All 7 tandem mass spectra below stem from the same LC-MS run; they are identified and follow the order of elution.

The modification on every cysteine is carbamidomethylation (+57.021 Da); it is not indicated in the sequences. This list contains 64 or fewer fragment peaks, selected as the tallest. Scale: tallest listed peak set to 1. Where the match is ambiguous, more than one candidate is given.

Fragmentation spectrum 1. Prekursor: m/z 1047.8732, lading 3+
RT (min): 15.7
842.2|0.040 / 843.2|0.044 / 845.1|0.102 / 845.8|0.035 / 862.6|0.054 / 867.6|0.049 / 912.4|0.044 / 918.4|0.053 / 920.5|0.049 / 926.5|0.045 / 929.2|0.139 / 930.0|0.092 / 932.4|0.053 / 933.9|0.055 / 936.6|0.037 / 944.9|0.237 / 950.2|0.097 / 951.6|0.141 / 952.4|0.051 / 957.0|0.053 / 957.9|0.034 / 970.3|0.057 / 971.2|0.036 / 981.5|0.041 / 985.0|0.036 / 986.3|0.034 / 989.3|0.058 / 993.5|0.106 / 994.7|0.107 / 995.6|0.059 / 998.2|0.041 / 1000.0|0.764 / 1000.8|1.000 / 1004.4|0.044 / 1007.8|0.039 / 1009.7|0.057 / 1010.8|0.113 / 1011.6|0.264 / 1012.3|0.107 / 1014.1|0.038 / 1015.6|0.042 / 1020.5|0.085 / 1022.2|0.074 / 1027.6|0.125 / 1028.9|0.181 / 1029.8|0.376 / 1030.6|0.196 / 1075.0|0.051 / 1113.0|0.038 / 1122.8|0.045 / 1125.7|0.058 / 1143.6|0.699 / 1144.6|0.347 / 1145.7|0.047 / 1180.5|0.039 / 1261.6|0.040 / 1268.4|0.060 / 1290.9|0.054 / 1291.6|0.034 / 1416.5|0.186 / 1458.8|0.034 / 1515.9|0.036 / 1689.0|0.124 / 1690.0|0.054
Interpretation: AAPAPAKEEEKPAPAPAKEDPKPAEAAASSSK
Probability correct: 90%
Competing matches: n/a
Explained intensity: 35%
Taxon: Chlamydomonas reinhardtii
Ion assignments: y10 918.4, y19++ 926.5, y28+++ 944.9, b10 or y30-H2O+++ 994.7, b20++ 1000.0, y21++ 1010.8, y12 1143.6, y12 13C 1144.6, y28++ 1416.5, b15 1458.8, y15 1515.9

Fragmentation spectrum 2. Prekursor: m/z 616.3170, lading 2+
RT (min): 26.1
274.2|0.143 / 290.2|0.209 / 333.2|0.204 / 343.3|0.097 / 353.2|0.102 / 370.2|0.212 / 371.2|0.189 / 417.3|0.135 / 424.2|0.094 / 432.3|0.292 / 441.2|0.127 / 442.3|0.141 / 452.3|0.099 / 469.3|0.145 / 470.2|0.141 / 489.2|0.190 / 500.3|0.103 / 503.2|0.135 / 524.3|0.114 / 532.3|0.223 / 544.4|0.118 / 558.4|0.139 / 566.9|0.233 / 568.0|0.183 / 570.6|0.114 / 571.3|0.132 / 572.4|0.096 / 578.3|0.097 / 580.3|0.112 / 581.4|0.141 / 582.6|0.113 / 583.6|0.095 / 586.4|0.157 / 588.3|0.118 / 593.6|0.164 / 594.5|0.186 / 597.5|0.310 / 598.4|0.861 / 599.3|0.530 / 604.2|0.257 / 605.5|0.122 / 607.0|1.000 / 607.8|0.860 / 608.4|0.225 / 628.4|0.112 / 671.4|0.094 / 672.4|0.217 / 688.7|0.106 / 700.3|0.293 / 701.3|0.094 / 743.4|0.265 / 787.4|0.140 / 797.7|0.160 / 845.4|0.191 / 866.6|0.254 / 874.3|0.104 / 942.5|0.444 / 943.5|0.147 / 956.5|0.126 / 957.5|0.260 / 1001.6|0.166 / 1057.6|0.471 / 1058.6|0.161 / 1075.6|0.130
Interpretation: RTELAELEDR
Probability correct: 99%
Competing matches: n/a
Explained intensity: 28%
Taxon: Chlamydomonas reinhardtii
Ion assignments: y2 290.2, b3-NH3 370.2, b4 500.3, y4 532.3, b5 571.3, p-H2O++ 607.0, y7 845.4, b8 942.5, b8 13C 943.5, y8-H2O 956.5, y8-NH3 957.5, b9 1057.6, b9 13C 1058.6, y9 1075.6

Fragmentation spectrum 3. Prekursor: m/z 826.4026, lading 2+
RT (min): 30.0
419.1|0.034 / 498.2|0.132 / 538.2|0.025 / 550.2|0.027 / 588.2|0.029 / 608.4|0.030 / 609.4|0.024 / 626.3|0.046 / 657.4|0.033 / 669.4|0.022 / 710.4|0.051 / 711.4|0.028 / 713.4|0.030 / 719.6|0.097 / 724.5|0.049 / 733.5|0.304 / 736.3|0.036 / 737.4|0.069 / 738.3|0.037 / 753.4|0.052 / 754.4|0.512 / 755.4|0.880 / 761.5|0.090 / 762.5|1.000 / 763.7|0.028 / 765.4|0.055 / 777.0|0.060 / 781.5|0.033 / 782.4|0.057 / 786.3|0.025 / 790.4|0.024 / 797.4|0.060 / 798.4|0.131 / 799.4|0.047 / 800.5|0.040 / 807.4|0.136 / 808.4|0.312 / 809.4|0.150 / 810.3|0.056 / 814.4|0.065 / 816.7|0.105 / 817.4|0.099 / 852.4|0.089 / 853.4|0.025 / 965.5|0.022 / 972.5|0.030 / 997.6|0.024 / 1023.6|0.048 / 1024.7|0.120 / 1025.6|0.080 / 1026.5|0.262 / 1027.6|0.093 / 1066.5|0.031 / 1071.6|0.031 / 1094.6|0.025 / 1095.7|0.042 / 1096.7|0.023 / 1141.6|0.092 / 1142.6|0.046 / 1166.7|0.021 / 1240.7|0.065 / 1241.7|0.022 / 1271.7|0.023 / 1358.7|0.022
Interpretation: GAPGEVDPDKQYTFK
Probability correct: 99%
Competing matches: n/a
Explained intensity: 30%
Taxon: Chlamydomonas reinhardtii
Ion assignments: b7-H2O 608.4, b7 626.3, y5-NH3 669.4, y13++ 762.5, y6-NH3 797.4, y6 814.4, p-H2O++ 817.4, y8 1026.5, y8 13C 1027.6, a11 1066.5, b11 1094.6, y9 1141.6, y9 13C 1142.6, b13 1358.7

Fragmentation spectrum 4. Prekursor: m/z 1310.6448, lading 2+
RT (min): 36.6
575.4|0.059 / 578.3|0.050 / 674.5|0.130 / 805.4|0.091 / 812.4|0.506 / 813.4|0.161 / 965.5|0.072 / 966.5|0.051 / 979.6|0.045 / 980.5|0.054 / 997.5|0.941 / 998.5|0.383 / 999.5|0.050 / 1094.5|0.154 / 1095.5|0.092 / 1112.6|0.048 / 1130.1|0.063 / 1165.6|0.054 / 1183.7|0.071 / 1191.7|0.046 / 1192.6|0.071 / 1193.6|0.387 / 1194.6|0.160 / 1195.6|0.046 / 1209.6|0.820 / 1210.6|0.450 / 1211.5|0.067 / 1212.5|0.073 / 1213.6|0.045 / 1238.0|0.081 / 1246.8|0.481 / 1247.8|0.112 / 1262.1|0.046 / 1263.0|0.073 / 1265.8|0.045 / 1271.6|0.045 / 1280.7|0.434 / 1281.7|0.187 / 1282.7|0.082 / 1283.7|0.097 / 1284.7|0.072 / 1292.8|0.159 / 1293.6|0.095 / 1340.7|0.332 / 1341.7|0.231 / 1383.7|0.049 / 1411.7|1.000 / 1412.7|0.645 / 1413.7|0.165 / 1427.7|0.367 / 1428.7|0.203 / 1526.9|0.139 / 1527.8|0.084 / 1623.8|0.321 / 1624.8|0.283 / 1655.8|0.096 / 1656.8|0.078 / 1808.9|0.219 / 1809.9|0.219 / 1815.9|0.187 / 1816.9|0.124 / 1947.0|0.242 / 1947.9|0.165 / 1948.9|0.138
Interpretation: GAPHVLVMCEVFAPDGKPHSTNTR
Probability correct: 99%
Competing matches: n/a
Explained intensity: 86%
Ion assignments: b6 575.4, y5 578.3, b7 674.5, b8 805.4, y7 812.4, y7 13C 813.4, b9 965.5, b9 13C 966.5, y9-H2O 979.6, y9-NH3 980.5, y9 997.5, y9 13C 998.5, b10 1094.5, y10 1112.6, a11 1165.6, y11-H2O 1191.7, y11-NH3 1192.6, b11 1193.6, b11 13C 1194.6, y11 1209.6, y11 13C 1210.6, y22++ 1246.8, y12 1280.7, y12 13C 1281.7, b12 1340.7, b12 13C 1341.7, a13 1383.7, b13 1411.7, b13 13C 1412.7, y13 1427.7, y13 13C 1428.7, y14 1526.9, y14 13C 1527.8, b15 1623.8, b15 13C 1624.8, y15 1655.8, y15 13C 1656.8, b17 1808.9, b17 13C 1809.9, y16 1815.9, y16 13C 1816.9, y17 1947.0, y17 13C 1947.9

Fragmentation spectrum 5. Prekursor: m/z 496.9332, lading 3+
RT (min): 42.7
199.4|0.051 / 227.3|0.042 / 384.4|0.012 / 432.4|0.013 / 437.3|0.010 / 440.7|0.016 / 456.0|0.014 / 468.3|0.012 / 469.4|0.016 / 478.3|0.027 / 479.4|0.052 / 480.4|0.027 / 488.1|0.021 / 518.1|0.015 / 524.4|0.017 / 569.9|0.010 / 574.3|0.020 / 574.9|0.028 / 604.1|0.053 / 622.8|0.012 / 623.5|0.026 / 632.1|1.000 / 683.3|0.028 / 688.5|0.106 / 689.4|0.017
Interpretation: IIDSAFTVHFNPK
Probability correct: 90%
Competing matches: n/a
Explained intensity: 72%
Taxon: Chlamydomonas reinhardtii
Ion assignments: a2 199.4, y10++ 574.3, y11++ 632.1, y12++ 688.5

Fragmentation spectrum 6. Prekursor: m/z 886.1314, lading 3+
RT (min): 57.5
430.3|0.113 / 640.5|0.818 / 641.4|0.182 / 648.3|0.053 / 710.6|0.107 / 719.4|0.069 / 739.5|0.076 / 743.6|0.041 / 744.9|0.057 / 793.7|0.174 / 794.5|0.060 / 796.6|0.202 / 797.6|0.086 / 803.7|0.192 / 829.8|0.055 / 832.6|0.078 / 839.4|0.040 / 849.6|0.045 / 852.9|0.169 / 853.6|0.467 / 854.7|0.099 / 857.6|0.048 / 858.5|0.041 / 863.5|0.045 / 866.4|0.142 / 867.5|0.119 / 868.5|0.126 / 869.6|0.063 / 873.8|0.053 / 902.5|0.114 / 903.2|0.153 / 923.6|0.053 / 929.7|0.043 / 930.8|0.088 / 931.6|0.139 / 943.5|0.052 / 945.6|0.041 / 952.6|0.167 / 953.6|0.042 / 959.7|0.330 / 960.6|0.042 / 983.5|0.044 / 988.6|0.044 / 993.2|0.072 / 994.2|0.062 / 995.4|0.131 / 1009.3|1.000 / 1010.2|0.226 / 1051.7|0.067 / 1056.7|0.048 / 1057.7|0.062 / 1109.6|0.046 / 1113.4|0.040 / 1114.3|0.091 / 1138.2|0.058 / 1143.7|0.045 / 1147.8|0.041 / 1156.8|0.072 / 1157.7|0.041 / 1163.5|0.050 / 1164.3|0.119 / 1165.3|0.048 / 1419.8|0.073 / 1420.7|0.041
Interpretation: YPCQVAFGPTGQLWVVGGVPLPSAR
Probability correct: 99%
Competing matches: n/a
Explained intensity: 64%
Taxon: Chlamydomonas reinhardtii
Ion assignments: y4 430.3, y6 640.5, y6 13C 641.4, b5 648.3, b13++ 710.6, b6 719.4, y7 739.5, b14-H2O++ 794.5, y8 796.6, y8 13C 797.6, b14++ 803.7, b15++ 852.9, y9 853.6, y9 13C 854.7, b7 866.4, b16++ 902.5, b8 923.6, y10 952.6, y10 13C 953.6, b18++ 959.7, b19++ 1009.3, y11 1051.7, b20++ 1057.7, b21++ 1114.3, b13 1419.8, b13 13C 1420.7

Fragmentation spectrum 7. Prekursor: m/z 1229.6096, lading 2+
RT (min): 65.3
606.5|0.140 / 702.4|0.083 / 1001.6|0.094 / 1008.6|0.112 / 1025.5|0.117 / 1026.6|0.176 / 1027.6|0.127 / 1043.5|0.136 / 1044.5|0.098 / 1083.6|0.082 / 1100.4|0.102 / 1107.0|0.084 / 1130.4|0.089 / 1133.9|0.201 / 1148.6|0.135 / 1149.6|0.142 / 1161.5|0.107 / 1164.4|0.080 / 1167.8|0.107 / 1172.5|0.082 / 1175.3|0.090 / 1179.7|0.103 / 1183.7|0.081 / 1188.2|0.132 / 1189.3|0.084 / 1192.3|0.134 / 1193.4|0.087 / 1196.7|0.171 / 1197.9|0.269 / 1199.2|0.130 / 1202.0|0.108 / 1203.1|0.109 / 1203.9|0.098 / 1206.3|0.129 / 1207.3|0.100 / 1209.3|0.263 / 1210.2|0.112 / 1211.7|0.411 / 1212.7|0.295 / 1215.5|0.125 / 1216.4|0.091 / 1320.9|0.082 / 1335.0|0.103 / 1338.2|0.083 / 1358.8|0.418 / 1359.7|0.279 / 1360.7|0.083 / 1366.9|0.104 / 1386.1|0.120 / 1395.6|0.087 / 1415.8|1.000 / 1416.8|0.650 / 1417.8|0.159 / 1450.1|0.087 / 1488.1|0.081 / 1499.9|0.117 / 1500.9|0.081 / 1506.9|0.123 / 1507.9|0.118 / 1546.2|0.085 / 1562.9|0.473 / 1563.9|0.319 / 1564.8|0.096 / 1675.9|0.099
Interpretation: MSNYATDLFGPIFDAIQAVTGAR
Probability correct: 90%
Competing matches: n/a
Explained intensity: 40%
Taxon: Chlamydomonas reinhardtii
Ion assignments: y7 702.4, y10 1001.6, b9-H2O 1025.5, b9 1043.5, b9 13C 1044.5, b10-NH3 1083.6, b10 1100.4, y11 1148.6, y13 1358.8, y13 13C 1359.7, y14 1415.8, y14 13C 1416.8, y15 1562.9, y15 13C 1563.9, y16 1675.9

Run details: The material is from Chlamydomonas reinhardtii. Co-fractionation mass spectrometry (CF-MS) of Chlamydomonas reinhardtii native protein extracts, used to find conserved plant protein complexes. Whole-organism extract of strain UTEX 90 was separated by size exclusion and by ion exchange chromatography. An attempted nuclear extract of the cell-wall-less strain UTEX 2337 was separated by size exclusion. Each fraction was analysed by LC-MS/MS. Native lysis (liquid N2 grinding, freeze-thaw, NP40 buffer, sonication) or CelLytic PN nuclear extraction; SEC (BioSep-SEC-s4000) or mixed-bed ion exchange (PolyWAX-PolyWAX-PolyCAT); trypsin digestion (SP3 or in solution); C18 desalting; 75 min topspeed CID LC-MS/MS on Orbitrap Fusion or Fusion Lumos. The sample: run type: fraction series; material: whole cells; fraction: 50. Cleaved with trypsin. Fragmentation was carried out by CID. Fragment tolerance: 0.5 m/z.